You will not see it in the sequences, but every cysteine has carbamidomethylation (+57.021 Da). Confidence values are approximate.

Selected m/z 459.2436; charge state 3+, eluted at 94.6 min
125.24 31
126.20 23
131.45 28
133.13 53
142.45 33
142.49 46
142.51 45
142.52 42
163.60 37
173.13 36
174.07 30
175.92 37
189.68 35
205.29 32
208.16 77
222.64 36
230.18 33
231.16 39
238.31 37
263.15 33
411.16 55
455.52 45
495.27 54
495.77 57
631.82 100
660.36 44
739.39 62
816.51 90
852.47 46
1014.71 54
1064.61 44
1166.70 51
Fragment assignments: 133.13 is y1-H2O, 173.13 is a2, 208.16 is y2, 411.16 is int(SDAH), 495.27 is y9 2+, 495.77 is y9 2+ isotope, 631.82 is y12 2+, 739.39 is y7, 852.47 is y8
First choice: ISDAHLADTMIGK[+4.0251] - strong, 90%
Chemical formula: C58H94[2H]4N16O20S | Mass error: -1.8 ppm | Species: Homo sapiens | Residues the ladder does not order: S2-A4, A7-I11, G12-K13

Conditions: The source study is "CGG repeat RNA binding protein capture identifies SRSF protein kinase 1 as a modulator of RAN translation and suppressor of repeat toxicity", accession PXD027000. Organism of origin: Homo sapiens. The study captures proteins bound to CGG repeat RNA inside cells to find regulators of repeat-associated non-AUG (RAN) translation in FXTAS. HEK293T cells were SILAC-labelled, with light cells expressing a PP7-tagged AUG-nLuc control RNA, medium cells a CGG100 repeat RNA and heavy cells a GGGGCC70 repeat RNA. Tagged RNAs were pulled down via FLAG-tagged PP7 coat protein under basal conditions or after thapsigargin-induced stress, in two independent experiments. Recorded for this sample: strain: HEK293T; material: cells; extract: FLAG pull-down of PP7-tagged RNA. Digest: trypsin. Fragment spectra were generated by HCD and measured on Orbitrap Fusion.